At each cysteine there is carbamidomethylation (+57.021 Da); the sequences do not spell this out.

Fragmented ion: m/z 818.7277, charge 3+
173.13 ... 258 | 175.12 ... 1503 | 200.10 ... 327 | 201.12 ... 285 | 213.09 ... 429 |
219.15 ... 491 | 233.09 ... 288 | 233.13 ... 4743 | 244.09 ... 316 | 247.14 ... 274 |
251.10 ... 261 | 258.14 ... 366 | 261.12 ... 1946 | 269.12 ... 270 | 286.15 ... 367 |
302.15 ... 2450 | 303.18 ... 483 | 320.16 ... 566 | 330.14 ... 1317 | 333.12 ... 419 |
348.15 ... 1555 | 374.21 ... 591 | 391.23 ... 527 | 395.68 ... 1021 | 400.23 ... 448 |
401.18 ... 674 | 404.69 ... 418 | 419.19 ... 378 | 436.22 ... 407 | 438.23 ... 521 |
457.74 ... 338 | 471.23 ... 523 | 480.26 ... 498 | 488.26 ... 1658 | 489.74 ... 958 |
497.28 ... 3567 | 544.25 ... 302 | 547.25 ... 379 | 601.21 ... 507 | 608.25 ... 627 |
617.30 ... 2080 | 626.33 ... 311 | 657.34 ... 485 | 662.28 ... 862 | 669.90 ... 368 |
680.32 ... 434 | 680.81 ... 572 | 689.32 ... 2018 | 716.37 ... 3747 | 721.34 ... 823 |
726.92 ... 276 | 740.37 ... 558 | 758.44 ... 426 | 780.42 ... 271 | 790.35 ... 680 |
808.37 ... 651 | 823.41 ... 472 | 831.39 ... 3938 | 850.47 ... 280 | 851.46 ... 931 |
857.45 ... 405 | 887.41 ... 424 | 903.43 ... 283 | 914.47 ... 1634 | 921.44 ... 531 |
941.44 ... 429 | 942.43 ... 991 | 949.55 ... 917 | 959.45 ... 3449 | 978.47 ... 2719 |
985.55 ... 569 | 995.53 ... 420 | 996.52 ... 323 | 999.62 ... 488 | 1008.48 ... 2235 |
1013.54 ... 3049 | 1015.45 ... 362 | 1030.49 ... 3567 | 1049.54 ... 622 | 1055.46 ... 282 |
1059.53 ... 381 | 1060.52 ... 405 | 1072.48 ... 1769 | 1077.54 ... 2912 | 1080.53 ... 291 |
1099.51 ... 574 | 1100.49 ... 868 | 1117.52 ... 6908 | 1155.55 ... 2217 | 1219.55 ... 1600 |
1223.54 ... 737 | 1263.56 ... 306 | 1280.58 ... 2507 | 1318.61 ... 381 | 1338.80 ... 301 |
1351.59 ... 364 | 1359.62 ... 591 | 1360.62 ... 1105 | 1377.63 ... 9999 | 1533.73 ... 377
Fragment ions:
- y1 +R, 175.12
- y2 +Q, 303.18
- y3 +A, 374.21
- y4 +N, 488.26
- y5 +E, 617.30
- y6 +V, 716.37
- y7 +D, 831.39
- y8 +Q, 959.45
- y9 +A, 1030.49
- y10 +S, 1117.52
- y11 +Y, 1280.58
- y12 +P, 1377.63
- y12 2+, 689.32
- y14 +GV, 1533.73
- b5, 608.25
- b6 +I, 721.34
- b7 +S, 808.37
- b7 2+, 404.69
- b8 +L, 921.44
- b9 +G, 978.47
- b9 2+, 489.74
- b10 +V, 1077.54
- y2-NH3, 286.15
- y4-NH3, 471.23
- y8-H2O, 941.44
- y8-NH3, 942.43
- y10-H2O, 1099.51
- y10-NH3, 1100.49
- y11-NH3, 1263.56
- y12-H2O, 1359.62
- y12-NH3, 1360.62
- y12-H2O 2+, 680.32
- y12-NH3 2+, 680.81
- b5-CH4SO, 544.25
- b6-CH4SO, 657.34
- b7-H2O, 790.35
- b7-H2O 2+, 395.68
- b8-CH4SO, 857.45
- b9-CH4SO, 914.47
- b10-CH4SO, 1013.54
- b10-H2O, 1059.53
- b10-NH3, 1060.52
- a10, 1049.54
- int. IS-CO, 173.13
- int. AQ, 200.10
- int. IS, 201.12
- int. YS-H2O, 233.09
- int. PY-CO, 233.13
- int. QD, 244.09
- int. YS, 251.10
- int. SLG, 258.14
- int. PY, 261.12
- int. M[Oxidation]NA, 333.12
- int. M[Oxidation]IS, 348.15
- int. AM[Oxidation]IS, 419.19
- int. PYSAQ, 547.25
- int. PYSAQD, 662.28
Match: KM[Oxidation]NAM[Oxidation]ISLGVPYSAQDVENAQR
Posterior probability: 99%
Formula: C102H168N30O36S2 | Monoisotopic mass: 2453.1679 Da | Mass error: -2.7 ppm | Intensity explained: 72% | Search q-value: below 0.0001 | From protein: cytochrome-c oxidase (Fjoh_2537, A5FGW0) | Protein's organism: Flavobacterium johnsoniae | Neutral mass: 2453.161 Da | Order not shown by the fragments: K1-M5
Looks chimeric with: ATFVFGQM[Oxidation]NEPPGAR/2 at m/z 819.39, with b3 320.16, y4 400.23, y5 497.28, y6 626.33, y7 740.37, y8 887.41, y10 1072.48, y11 1219.55

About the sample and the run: The origin of the sample is Flavobacterium johnsoniae UW101. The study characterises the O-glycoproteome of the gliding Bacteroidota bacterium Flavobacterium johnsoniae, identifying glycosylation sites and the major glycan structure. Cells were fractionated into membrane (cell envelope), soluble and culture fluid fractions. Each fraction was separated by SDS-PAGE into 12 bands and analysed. Experimental condition: strain: UW101; extract: SDS-PAGE gel bands, trypsin digest. Digested with trypsin. Recorded on Orbitrap Fusion Lumos.